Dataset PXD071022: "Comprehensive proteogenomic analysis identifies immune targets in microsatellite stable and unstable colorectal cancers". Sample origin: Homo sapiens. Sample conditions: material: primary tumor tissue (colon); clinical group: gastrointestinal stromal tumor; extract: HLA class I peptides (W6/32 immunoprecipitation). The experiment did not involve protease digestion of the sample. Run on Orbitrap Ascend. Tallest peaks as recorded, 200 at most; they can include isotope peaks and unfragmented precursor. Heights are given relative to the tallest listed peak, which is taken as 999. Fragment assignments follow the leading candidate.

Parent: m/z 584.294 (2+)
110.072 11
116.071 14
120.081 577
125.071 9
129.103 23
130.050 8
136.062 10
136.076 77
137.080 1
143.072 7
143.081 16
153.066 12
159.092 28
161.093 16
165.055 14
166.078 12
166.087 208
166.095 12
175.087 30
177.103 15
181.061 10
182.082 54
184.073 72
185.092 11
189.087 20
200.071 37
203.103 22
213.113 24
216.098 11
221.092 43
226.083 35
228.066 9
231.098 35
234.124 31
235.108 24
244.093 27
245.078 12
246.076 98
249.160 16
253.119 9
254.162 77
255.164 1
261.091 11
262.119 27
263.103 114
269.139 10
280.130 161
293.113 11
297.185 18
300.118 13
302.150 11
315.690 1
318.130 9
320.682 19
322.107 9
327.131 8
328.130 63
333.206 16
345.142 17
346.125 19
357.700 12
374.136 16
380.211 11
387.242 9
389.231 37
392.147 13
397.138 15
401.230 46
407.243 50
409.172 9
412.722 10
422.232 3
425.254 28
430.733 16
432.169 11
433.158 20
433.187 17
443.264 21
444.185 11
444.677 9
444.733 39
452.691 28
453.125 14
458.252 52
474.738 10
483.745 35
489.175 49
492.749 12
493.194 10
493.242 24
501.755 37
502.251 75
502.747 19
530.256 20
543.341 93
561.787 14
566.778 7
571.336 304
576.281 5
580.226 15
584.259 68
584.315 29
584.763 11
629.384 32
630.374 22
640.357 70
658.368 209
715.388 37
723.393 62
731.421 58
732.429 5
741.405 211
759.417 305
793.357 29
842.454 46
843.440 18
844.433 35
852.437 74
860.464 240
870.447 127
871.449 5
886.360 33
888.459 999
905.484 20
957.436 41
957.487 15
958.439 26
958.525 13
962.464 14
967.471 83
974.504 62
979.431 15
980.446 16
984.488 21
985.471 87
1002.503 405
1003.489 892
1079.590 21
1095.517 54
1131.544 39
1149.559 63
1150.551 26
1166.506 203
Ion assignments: 120.081 = imm(F) | 161.093 = internal ST-CO | 166.087 = y1 | 189.087 = internal ST | 203.103 = internal TE-CO | 216.098 = internal EN-CO | 226.083 = internal EN-H2O | 231.098 = internal TE | 244.093 = internal EN | 254.162 = b2 | 255.164 = b2 isotope | 262.119 = y2-H2O | 263.103 = y2-NH3 | 280.130 = y2 | 300.118 = internal STE-H2O | 302.150 = internal PFG | 318.130 = internal STE | 320.682 = b6-H2O++ | 327.131 = internal TEN-H2O | 345.142 = internal TEN | 380.211 = b7++ | 392.147 = y3-NH3 | 401.230 = b3 | 409.172 = y3 | 444.733 = b8++ | 458.252 = b4 | 492.749 = b9-H2O++ | 493.194 = y4-NH3 | 493.242 = b9-NH3++ | 501.755 = b9++ | 543.341 = a5 | 571.336 = b5 | 580.226 = y5-NH3 | 630.374 = a6 | 640.357 = b6-H2O | 658.368 = b6 | 731.421 = a7 | 732.429 = a7 isotope | 741.405 = b7-H2O | 759.417 = b7 | 860.464 = a8 | 870.447 = b8-H2O | 871.449 = b8-H2O isotope | 888.459 = b8 | 974.504 = a9 | 984.488 = b9-H2O | 985.471 = b9-NH3 | 1002.503 = b9
Candidates:
#1 RPFGLSTENF (confidence 0.99)
Modifications: none | Theoretical neutral mass: 1166.5720 Da | Cleavages seen: 8 of 9 | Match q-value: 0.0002 | Stretches of unproven order: R1-P2